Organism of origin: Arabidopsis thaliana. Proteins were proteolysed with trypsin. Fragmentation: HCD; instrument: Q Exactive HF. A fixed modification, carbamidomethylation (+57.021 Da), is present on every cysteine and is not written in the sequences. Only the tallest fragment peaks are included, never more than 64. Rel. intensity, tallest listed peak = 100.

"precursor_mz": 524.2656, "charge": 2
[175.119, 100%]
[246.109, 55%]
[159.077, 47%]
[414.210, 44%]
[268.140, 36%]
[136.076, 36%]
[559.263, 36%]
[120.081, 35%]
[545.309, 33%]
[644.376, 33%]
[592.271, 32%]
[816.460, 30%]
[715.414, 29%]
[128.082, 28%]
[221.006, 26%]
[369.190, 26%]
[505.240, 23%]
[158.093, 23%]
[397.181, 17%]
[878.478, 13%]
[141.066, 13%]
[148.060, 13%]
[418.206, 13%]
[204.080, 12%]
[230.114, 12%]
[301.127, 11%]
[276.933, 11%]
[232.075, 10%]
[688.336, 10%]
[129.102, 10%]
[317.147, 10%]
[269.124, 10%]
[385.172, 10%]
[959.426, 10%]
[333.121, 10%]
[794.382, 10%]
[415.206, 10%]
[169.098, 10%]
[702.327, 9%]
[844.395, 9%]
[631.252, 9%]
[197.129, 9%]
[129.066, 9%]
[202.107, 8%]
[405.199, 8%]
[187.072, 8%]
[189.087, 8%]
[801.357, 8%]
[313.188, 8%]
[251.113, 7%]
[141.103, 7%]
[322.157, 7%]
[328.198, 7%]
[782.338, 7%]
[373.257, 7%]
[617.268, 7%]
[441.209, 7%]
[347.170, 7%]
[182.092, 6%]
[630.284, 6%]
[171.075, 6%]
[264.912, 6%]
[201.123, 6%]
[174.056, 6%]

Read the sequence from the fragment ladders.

The precursor has m/z 524.2656 and charge 2+, which gives a neutral mass of 1046.517 Da.

y ions in order from the C-terminus, measured from water plus a proton (19.018):
y1 175.119: +156.101 = R
y3 373.257: +198.138 = perhaps V + V
y5 545.309: +172.052 = a gap consistent with D + G
y6 644.376: +99.067 = V
y7 715.414: +71.038 = A
y8 816.460: +101.046 = T
MH+ - last y ion: 231.06 = a gap consistent with A + C(+57.02)

Take a proton (1.007) as the start and read the b series from the N-terminus:
b2 232.075: +231.068 = a gap consistent with A + C(+57.02)
b3 333.121: +101.046 = T

These steps get as far as [gap 231.068]TAV[gap 172.052][gap 198.138]R, leaving the gaps open.

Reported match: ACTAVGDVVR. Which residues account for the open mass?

231.068: AC(+57.02), 231.068 by calculation
172.052: GD, 172.048 by calculation
198.138: VV, 198.137 by calculation
Its calculated mass is 1046.518 Da, and the precursor gives 1046.517.

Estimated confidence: 0.99
What each peak is:
y1: 175.119
y5: 545.309
y6: 644.376
y8: 816.460
y7: 715.414
y1-NH3: 158.093
a2: 204.080
b2: 232.075
b3: 333.121
y3: 373.257